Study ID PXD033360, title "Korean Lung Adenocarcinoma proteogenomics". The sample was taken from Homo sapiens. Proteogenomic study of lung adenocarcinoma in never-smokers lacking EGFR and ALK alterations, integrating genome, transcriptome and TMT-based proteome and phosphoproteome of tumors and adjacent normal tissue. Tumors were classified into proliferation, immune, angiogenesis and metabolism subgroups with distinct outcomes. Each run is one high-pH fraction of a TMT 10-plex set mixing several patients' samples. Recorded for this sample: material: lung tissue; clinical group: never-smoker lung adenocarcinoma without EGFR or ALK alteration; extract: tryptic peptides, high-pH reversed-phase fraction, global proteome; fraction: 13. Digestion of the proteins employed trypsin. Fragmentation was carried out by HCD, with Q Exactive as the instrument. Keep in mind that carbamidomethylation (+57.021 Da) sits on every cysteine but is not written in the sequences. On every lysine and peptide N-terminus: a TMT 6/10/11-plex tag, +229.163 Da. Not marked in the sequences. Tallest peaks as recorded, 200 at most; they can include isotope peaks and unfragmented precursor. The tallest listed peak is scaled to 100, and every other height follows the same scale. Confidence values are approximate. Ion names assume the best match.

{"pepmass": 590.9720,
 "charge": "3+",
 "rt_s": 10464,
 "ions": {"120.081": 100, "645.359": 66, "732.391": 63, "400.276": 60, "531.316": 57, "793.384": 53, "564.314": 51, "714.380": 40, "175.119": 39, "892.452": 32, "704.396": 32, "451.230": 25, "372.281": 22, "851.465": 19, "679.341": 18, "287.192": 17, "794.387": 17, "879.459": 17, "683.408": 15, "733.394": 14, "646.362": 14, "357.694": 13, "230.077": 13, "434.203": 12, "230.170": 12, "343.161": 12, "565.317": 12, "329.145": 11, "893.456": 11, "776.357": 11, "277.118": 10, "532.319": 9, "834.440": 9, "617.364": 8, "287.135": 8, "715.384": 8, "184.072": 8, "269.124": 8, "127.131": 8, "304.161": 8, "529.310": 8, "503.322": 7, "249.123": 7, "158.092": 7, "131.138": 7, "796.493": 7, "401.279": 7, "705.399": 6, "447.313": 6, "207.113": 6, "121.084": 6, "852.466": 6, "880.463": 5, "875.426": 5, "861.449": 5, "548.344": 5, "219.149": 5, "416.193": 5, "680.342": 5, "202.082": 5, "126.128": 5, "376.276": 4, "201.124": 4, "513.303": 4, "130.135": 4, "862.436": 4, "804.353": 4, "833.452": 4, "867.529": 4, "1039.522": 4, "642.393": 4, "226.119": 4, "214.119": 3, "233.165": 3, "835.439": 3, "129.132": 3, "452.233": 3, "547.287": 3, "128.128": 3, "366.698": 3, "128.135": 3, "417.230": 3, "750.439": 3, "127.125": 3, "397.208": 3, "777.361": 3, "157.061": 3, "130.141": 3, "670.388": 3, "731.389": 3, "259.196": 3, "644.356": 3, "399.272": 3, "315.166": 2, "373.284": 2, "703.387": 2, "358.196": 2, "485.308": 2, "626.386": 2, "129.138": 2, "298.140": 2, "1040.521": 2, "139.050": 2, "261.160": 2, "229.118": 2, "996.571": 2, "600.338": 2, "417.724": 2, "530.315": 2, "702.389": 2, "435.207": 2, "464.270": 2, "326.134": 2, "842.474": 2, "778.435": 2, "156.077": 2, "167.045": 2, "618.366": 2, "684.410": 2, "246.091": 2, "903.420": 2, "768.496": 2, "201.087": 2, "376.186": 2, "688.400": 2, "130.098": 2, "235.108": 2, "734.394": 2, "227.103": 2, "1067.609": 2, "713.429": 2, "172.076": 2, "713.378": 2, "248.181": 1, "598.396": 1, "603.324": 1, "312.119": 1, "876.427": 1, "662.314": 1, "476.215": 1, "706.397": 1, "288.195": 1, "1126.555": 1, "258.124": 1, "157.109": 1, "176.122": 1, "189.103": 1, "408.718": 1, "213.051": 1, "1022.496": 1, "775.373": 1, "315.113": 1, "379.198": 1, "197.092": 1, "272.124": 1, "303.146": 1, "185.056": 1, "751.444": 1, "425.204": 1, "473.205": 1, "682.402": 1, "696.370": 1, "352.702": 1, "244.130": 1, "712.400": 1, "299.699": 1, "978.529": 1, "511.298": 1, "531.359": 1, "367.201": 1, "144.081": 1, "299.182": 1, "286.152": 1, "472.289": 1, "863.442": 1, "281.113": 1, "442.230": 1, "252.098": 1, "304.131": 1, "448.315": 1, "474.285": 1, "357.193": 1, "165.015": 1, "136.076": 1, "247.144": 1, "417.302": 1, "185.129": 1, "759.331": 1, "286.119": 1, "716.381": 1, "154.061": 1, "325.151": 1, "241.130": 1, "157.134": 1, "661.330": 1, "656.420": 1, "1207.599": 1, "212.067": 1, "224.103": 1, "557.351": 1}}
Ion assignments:
m/z 120.081: imm F
m/z 645.359: b(4)
m/z 732.391: b(5)
m/z 400.276: b(2)
m/z 531.316: b(3)
m/z 793.384: y(6)
m/z 564.314: y(4)
m/z 714.380: b(5)-H2O
m/z 175.119: y(1)
m/z 892.452: y(7)
m/z 704.396: a(5)
m/z 451.230: y(3)
m/z 372.281: a(2)
m/z 851.465: a(6)
m/z 679.341: y(5)
m/z 287.192: b(1)
m/z 794.387: y(6) 13C
m/z 879.459: b(6)
m/z 733.394: b(5) 13C
m/z 646.362: b(4) 13C
m/z 230.077: internal ND
m/z 434.203: y(3)-NH3
m/z 230.170: tag ion
m/z 343.161: internal NDI
m/z 565.317: y(4) 13C
m/z 329.145: internal VND
m/z 893.456: y(7) 13C
m/z 776.357: y(6)-NH3
m/z 277.118: internal FE
m/z 532.319: b(3) 13C
m/z 617.364: a(4)
m/z 287.135: y(2)-NH3
m/z 715.384: b(5)-H2O 13C
m/z 184.072: internal NS-H2O
m/z 127.131: reporter ion
m/z 304.161: y(2)
m/z 503.322: a(3)
m/z 249.123: internal FE-CO
m/z 158.092: y(1)-NH3
m/z 131.138: reporter ion
m/z 401.279: b(2) 13C
m/z 705.399: a(5) 13C
m/z 207.113: internal SF-CO
m/z 121.084: imm F 13C
m/z 852.466: a(6) 13C
m/z 880.463: b(6) 13C
m/z 875.426: y(7)-NH3
m/z 861.449: b(6)-H2O
m/z 219.149: internal FV-CO
m/z 680.342: y(5) 13C
m/z 202.082: internal NS
m/z 126.128: reporter ion
m/z 201.124: internal DI-CO
m/z 513.303: b(3)-H2O
m/z 130.135: reporter ion
m/z 862.436: b(6)-NH3
m/z 1039.522: y(8)
m/z 226.119: y(3)^2
m/z 214.119: internal VN
m/z 233.165: internal IF-CO
m/z 129.132: reporter ion
m/z 452.233: y(3) 13C
m/z 547.287: y(4)-NH3
m/z 128.128: reporter ion
m/z 128.135: reporter ion
m/z 127.125: reporter ion
m/z 777.361: y(6)-NH3 13C
m/z 130.141: reporter ion
m/z 259.196: a(1)
m/z 373.284: a(2) 13C
m/z 129.138: reporter ion
m/z 1040.521: y(8) 13C
m/z 261.160: internal IF
m/z 229.118: internal DI
m/z 435.207: y(3)-NH3 13C
m/z 618.366: a(4) 13C
m/z 246.091: internal MN
m/z 376.186: internal DIF
m/z 235.108: internal SF
m/z 734.394: b(5) 13C2
m/z 876.427: y(7)-NH3 13C
m/z 662.314: y(5)-NH3
m/z 476.215: internal FVND
m/z 706.397: a(5) 13C2
m/z 288.195: b(1) 13C
m/z 1126.555: y(9)
m/z 157.109: y(1)-H2O
m/z 176.122: y(1) 13C
m/z 1022.496: y(8)-NH3
m/z 775.373: y(6)-H2O
m/z 978.529: b(7)
m/z 286.152: y(2)-H2O
m/z 863.442: b(6)-NH3 13C
m/z 442.230: internal VNDI
m/z 247.144: internal FV
m/z 716.381: b(5)-H2O 13C2
m/z 661.330: y(5)-H2O
m/z 1207.599: b(9)
Candidates:
1. GIMNSFVNDIFER, probability 99%
Elemental formula: C76[13C]4H124N19[15N]O23S | Calculated monoisotopic mass: 1769.8973 Da | Precursor error: -1.8 ppm | Intensity explained: 83% | Bonds covered: 12 of 12 | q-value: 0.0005 | Measured neutral mass: 1769.894 Da | Specificity: one end was not made by the enzyme